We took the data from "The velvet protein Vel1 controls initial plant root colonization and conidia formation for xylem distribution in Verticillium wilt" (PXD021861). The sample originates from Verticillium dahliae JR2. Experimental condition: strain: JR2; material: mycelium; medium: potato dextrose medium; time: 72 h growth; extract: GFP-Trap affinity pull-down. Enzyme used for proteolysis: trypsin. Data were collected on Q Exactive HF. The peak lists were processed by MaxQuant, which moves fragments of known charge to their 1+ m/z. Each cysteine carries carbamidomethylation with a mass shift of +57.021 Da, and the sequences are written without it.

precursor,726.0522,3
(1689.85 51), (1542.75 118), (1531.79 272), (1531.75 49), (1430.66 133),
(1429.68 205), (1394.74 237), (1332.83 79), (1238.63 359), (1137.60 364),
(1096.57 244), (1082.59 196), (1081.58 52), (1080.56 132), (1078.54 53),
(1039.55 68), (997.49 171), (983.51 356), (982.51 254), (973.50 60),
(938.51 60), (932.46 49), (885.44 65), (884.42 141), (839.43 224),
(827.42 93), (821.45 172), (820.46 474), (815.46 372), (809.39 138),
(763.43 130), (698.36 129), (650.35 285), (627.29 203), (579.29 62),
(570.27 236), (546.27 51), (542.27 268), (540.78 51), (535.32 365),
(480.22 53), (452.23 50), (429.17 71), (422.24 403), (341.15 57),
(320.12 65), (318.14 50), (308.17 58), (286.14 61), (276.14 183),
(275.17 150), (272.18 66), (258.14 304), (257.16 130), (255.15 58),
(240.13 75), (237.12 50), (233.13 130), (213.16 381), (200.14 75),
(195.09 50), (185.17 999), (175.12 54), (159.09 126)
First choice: VLFDGLHGVTGPYGIDIFQK [almost certain]
Elemental formula: C103H154N24O28; Theoretical neutral mass: 2175.1364 Da; Mass error: -0.8 ppm; Bonds covered: 14 of 19; Source protein: Phosphoglucomutase (BJF96_g7742, A0A2J8FEV0); Protein positions: 211-230; Residues the ladder does not order: V1-L2, F3-L6, Q19-K20
Peak assignments:
185.17 a2
195.09 HG internal
213.16 b2
257.16 y2-H2O
258.14 y2-NH3
275.17 y2
276.14 FQ internal
286.14 DGL internal
308.17 GLH internal
318.14 GPY internal
320.12 FDG internal
422.24 y3
535.32 y4
540.78 y9^2
650.35 y5
698.36 b14-H2O^2
763.43 y6
820.46 y7
821.45 b8-H2O
839.43 b8
938.51 b9
973.50 y18-H2O^2
982.51 y18^2
983.51 y8
1039.55 b10
1080.56 y9
1096.57 b11
1137.60 y10
1238.63 y11
1394.74 y13
1531.79 y14